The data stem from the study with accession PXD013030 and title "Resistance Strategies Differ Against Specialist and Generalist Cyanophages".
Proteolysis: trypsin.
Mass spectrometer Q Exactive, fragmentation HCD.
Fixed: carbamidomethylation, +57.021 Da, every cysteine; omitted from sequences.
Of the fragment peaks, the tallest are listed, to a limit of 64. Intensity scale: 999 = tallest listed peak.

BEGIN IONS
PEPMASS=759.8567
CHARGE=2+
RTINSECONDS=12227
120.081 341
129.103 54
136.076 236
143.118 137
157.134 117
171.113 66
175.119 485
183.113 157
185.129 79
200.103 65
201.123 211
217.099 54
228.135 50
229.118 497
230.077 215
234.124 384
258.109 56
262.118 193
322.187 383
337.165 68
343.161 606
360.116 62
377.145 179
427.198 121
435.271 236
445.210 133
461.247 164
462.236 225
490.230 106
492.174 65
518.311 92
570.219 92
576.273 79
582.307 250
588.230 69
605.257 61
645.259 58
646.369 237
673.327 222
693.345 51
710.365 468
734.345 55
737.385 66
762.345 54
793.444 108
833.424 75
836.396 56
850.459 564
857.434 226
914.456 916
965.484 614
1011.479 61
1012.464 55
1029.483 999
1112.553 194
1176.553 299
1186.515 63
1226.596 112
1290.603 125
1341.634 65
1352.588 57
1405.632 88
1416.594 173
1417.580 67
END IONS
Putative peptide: LDNFDGFQM[+15.9949]LFR (high, 99%)
Modifications: oxidation on M9
Formula: C69H99N17O20S
Precursor mass error: +1.0 ppm
Share of listed intensity explained: 77%
Backbone bonds with an ion: 11 of 11
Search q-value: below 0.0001
Order taken from the database: none
Assigned peaks: imm. F 120.081 | y1 175.119 | a2 201.123 | b2 229.118 | internal DN 230.077 | internal NF-CO 234.124 | internal NF 262.118 | y2 322.187 | b3 343.161 | internal DNF 377.145 | y3 435.271 | a4 462.236 | b4 490.230 | internal DNFD 492.174 | y4-CH4SO 518.311 | y4 582.307 | b5-NH3 588.230 | b5 605.257 | y5-CH4SO 646.369 | y5-NH3 693.345 | y5 710.365 | y7-CH4SO 850.459 | y6 857.434 | y7 914.456 | y8-CH4SO 965.484 | y8-H2O 1011.479 | y8-NH3 1012.464 | y8 1029.483 | y9-CH4SO 1112.553 | y9 1176.553 | y10-CH4SO 1226.596 | y10 1290.603 | y11 1405.632